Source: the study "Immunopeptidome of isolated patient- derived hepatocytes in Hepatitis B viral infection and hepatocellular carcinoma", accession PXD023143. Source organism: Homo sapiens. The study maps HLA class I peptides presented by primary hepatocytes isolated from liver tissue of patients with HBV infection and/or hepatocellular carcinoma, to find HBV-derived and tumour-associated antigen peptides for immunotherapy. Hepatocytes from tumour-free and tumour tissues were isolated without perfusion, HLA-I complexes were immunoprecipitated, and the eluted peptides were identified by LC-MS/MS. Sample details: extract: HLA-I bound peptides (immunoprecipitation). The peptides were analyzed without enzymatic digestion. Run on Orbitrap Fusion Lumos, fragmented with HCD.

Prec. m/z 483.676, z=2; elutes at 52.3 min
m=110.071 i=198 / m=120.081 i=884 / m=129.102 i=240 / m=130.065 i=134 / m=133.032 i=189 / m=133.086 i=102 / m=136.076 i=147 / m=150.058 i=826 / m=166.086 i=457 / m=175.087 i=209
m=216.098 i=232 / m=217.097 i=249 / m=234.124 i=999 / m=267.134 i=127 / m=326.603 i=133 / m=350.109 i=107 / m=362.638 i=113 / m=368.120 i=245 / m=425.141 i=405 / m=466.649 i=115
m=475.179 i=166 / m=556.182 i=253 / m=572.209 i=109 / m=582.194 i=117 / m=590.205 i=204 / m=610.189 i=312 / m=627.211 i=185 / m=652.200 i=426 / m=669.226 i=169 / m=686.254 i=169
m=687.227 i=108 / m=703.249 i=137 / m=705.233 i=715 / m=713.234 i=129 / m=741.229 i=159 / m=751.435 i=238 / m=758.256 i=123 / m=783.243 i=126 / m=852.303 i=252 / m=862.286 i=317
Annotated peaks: 150.058: y1 +M, 475.179: y4 +HGM, 590.205: y5 +D, 705.233: y6 +D, 852.303: y7 +F, 686.254: b6, 687.227: y6-H2O, 669.226: b6-NH3, 234.124: a2, 368.120: int. DDH, 425.141: int. DDHG, 110.071: imm H, 120.081: imm F
Putative peptide: NFDDHGMM
ID confidence: near certain, 99%
Competing matches: n/a
PTMs: none
Calculated mass: 965.3371 Da
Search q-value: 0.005
Protein: Carbamoyl-phosphate synthase [ammonia], mitochondrial (CPS1, P31327)
Location: 970-977
Precursor neutral mass: 965.337 Da
Stretches of unproven order: H5-G6